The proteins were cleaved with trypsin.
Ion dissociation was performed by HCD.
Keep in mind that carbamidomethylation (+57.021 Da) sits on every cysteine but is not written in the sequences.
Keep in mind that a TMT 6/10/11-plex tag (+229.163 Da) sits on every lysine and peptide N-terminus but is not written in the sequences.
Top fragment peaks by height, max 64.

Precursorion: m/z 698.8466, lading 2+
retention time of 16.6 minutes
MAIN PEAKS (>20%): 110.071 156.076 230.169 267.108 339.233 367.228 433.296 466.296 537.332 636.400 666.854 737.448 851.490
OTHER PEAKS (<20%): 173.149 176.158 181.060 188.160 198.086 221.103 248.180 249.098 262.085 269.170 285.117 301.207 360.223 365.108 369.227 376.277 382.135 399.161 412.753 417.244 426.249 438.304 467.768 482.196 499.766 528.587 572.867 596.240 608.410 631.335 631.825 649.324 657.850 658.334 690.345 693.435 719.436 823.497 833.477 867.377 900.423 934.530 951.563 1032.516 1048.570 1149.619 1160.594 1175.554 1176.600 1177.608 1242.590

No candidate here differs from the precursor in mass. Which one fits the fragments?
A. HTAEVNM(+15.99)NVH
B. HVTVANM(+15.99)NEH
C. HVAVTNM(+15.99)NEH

Choice C, HVAVTNM(+15.99)NEH. Ion types: b and y; matched: 2 for A, 10 for B and 12 for C.

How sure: 99%
Peak annotations: y1 156.076, b3 537.332, whole tag 230.169, b1 367.228, b4 636.400, b2 466.296, H immonium 110.071, b6 851.490, y2-H2O 267.108, b5 737.448, a1 339.233, b7-CH4SO 934.530, b9-CH4SO 1177.608, b8-CH4SO 1048.570, b5-H2O++ 360.223, b6++ 426.249, y3 399.161, y2 285.117, b6-H2O++ 417.244, a2 438.304, a6 823.497, b5++ 369.227, y4-CH4SO 482.196, internal NM(+15.99) 262.085, y5-CH4SO 596.240, b7++ 499.766, b5-H2O 719.436, y3-NH3 382.135, b6-H2O 833.477